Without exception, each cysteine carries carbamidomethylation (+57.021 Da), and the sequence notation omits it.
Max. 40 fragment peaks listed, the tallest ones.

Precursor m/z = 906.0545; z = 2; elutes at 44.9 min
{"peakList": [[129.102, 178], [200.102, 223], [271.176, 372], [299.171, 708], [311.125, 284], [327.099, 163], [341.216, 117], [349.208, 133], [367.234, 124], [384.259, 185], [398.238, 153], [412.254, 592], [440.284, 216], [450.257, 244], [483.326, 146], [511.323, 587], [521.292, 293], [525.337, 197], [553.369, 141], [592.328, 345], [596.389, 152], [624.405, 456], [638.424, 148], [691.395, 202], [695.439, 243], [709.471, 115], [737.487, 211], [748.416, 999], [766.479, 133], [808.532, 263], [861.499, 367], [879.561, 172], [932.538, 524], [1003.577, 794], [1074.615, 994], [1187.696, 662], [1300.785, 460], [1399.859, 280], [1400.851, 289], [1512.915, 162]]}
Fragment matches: 349.208 y3, 450.257 y4, 521.292 y5, 592.328 y6, 691.395 y7, 748.416 y8, 861.499 y9, 932.538 y10, 1003.577 y11, 1074.615 y12, 1187.696 y13, 1300.785 y14, 1399.859 y15, 1512.915 y16, 200.102 b3, 299.171 b4, 412.254 b5, 511.323 b6, 624.405 b7, 737.487 b8, 808.532 b9, 879.561 b10, 129.102 y1-18, 271.176 a4, 384.259 a5, 483.326 a6, 341.216 int AGVI, 1400.851 y15 M+1
Peptide candidates:
1. AAGVIVLIAAALGVAATTTK (0.99)
PTMs: none; Error: +0.9 ppm; Explained intensity: 84%; Protein: Protein translocase subunit SecE (secE, Q9KV36)

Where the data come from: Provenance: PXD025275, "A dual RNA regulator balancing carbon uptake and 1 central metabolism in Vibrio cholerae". Sample from Vibrio cholerae O1 biovar El Tor str. N16961. Recorded for this sample: material: cell lysate immunoprecipitate; genotype: wild type with SPA-tagged vcdP over-expression plasmid; treatment: anti-FLAG pull-down; medium: LB; time: mid-log phase. For digestion, trypsin was used. Measured on Q Exactive Plus (HCD).